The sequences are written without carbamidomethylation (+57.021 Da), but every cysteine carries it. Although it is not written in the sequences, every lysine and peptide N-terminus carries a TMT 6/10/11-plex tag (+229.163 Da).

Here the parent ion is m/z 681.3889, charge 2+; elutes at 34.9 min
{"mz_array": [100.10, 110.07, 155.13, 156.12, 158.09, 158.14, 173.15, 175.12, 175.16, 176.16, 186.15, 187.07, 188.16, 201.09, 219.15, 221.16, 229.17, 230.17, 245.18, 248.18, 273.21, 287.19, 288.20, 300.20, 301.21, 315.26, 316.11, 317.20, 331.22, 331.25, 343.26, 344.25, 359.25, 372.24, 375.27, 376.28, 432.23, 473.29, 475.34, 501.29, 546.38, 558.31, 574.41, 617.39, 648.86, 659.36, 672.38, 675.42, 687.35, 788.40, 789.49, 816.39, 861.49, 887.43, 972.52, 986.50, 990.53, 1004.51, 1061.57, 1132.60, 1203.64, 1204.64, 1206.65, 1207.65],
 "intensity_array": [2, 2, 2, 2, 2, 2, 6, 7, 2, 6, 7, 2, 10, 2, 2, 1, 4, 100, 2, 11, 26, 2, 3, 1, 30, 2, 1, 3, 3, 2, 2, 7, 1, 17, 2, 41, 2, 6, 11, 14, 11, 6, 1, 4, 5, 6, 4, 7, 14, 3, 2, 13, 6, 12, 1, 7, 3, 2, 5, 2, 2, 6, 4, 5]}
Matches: {"AAEGEEAVK": "99%"}
PTMs: only the fixed ones; Monoisotopic mass: 1360.7604 Da; Precursor error: +2.1 ppm; Share of listed intensity explained: 74%; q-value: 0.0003; Observed mass: 1360.763 Da
Peak identities: 376.28: y1, 475.34: y2, 546.38: y3, 675.42: y4, 861.49: y6, 990.53: y7, 1061.57: y8, 301.21: b1, 372.24: b2, 501.29: b3, 558.31: b4, 687.35: b5, 816.39: b6, 887.43: b7, 986.50: b8, 359.25: y1-NH3, 972.52: y7-H2O, 273.21: a1, 344.25: a2, 473.29: a3, 659.36: a5, 788.40: a6, 672.38: parent-H2O(2+), 187.07: int. EG, 201.09: int. AE, 316.11: int. EGE, 230.17: tag ion

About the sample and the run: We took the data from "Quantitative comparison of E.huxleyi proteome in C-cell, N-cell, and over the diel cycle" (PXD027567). The material is from Emiliania huxleyi. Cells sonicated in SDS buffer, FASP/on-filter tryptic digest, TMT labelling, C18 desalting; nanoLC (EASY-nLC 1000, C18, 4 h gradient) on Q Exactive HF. The digest was prepared with trypsin. MS/MS on Q Exactive HF, fragmentation by HCD.